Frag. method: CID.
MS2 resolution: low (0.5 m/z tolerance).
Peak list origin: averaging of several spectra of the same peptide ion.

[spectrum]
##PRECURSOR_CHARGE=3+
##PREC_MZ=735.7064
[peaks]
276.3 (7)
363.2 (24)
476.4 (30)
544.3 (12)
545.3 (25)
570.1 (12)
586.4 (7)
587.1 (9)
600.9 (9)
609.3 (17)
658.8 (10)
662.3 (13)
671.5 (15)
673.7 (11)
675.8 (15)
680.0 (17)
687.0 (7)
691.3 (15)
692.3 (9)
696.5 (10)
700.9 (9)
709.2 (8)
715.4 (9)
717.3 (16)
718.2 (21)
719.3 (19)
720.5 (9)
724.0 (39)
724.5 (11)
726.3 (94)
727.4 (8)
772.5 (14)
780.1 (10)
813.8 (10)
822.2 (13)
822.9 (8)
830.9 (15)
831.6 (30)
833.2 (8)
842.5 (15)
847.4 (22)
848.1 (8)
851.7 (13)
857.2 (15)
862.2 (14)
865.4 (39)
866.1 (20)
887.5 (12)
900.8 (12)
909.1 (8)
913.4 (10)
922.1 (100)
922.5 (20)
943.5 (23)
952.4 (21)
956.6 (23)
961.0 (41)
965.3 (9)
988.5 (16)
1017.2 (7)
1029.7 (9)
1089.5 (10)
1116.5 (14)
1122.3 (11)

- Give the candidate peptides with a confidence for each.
  - NGIFLTQDVQNQQGWISTR [99%]

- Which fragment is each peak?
  y2	276.3
y3	363.2
y4	476.4
b5 or y9²⁺	545.3
y10²⁺	609.3
y11²⁺	658.8
y5	662.3
b12²⁺	680.0
b14²⁺	772.5
y14²⁺	830.9
y7	847.4
b15²⁺	865.4
y15²⁺	887.5
b16²⁺	922.1
b17-H2O²⁺	956.6
y16²⁺	961.0
b9	988.5
y9	1089.5
b10	1116.5